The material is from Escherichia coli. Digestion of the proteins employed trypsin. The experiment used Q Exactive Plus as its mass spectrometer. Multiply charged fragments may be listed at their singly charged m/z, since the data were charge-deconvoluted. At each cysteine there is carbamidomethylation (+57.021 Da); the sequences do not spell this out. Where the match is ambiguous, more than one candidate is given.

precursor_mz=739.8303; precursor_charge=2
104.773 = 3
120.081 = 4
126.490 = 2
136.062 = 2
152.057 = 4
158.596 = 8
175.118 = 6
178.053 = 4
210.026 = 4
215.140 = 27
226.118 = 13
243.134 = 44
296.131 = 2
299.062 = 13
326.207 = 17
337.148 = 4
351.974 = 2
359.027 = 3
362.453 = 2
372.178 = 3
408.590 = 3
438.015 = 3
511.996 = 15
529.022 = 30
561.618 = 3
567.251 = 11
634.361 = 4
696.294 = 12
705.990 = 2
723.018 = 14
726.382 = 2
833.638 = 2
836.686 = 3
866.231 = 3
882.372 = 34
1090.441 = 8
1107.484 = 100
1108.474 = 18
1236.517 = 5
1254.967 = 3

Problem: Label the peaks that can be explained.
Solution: y1 (175.118), y4 (567.251), y5 (696.294), y6 (882.372), y8 (1107.484), y9 (1236.517), b2 (243.134), b3 (372.178), a2 (215.140), int. PQ (226.118)

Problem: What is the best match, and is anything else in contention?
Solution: IEEPQWENYDR 99%

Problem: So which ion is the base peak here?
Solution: Identity of m/z 1107.484: y8 - the last 8 residues (PQWENYDR), charge 1+.

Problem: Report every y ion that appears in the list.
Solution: y1, y4, y5, y6, y8 and y9.

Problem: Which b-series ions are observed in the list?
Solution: b2 and b3.

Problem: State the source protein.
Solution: Protoporphyrinogen IX dehydrogenase [quinone] (hemG, P0ACB6), residues 40 to 50.